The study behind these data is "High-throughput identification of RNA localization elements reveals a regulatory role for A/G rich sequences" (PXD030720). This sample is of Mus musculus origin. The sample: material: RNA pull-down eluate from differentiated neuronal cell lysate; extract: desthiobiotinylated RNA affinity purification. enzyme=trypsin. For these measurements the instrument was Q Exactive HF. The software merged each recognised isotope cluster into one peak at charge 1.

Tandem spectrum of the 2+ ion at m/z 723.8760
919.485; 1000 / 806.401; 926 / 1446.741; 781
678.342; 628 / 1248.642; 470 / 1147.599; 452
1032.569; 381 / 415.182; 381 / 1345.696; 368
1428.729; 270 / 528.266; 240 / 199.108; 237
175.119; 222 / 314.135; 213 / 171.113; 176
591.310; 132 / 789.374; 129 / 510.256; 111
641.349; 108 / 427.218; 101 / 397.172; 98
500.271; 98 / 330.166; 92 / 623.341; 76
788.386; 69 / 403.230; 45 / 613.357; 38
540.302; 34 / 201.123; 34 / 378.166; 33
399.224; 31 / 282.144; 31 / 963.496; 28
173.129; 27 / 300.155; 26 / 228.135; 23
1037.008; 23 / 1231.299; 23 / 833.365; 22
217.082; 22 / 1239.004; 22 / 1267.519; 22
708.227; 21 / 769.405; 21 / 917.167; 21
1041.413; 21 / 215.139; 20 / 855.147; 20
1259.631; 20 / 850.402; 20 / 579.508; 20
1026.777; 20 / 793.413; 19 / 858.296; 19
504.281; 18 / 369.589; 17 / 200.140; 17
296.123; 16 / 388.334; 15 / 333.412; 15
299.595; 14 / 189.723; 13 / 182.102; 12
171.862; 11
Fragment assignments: y1 175.119, y3 403.230, y4 504.281, y5 591.310, y6 678.342, y7 806.401, y8 919.485, y9 1032.569, y10 1147.599, y11 1248.642, y12 1345.696, b2 199.108, b3 300.155, b4 415.182, b5 528.266, b6 641.349, b7 769.405, y7-18 788.386, y7-17 789.374, b3-18 282.144, b4-18 397.172, b5-18 510.256, b6-18 623.341, a2 171.113, a5 500.271, a6 613.357, p 1446.741, int(TL) 215.139, int(TD) 217.082, int(PTD-18) 296.123, int(PTD) 314.135, int(TDL) 330.166, int(PTDL) 427.218, int(PTDLL) 540.302
Sequences that fit:
1. TPTDLLQSSTLDR (confidence 0.99)
Modified residues: none
Molecular formula: C60H103N17O24
Error: +0.9 ppm
Intensity explained: 90%
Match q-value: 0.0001
Observed mass: 1445.737 Da
Residues the ladder does not order: L11-D12